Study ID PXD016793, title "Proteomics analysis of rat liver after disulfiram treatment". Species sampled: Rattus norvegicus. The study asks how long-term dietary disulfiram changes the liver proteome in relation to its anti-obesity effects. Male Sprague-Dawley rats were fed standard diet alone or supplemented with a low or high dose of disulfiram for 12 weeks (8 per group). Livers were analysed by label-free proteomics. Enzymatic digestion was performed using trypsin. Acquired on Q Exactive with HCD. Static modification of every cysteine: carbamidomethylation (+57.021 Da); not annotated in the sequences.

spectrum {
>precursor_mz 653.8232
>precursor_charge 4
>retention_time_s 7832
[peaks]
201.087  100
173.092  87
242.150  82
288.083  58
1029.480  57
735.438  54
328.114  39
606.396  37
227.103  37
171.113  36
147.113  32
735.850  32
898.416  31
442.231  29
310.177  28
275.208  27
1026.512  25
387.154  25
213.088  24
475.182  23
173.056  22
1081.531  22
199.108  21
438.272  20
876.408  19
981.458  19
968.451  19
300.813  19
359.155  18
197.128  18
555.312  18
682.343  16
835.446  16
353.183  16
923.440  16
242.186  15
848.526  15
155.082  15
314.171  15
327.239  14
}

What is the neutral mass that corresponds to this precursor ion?
2611.264 Da, i.e. (m/z − 1.00728) × 4.

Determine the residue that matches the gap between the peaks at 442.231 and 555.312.
The observed gap, 113.081, agrees with the residue mass of leucine or isoleucine (L/I), 113.084.

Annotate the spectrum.
y1 = 147.11 | int LG = 171.11 | a2 = 173.09 | b2 = 201.09 | int PD = 213.09 | int LGA = 242.15 | y2 = 310.18 | b3 = 314.17 | int PDD = 328.11 | b4-H2O = 353.18 | y3 = 438.27 | b5 = 442.23 | int PDDF = 475.18 | b6 = 555.31 | y5 = 682.34 | y12++ = 735.85 | y7 = 898.42 | y15++ = 923.44 | y8 = 1026.51 | b10 = 1029.48

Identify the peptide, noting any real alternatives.
* AELGALPDDFIDSLEKTDEDKYK, near certain, 99%

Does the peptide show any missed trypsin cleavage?
missed=2; after K16 and K21.

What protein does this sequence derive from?
Neurolysin, mitochondrial (Nln, P42676), residues 218 to 240.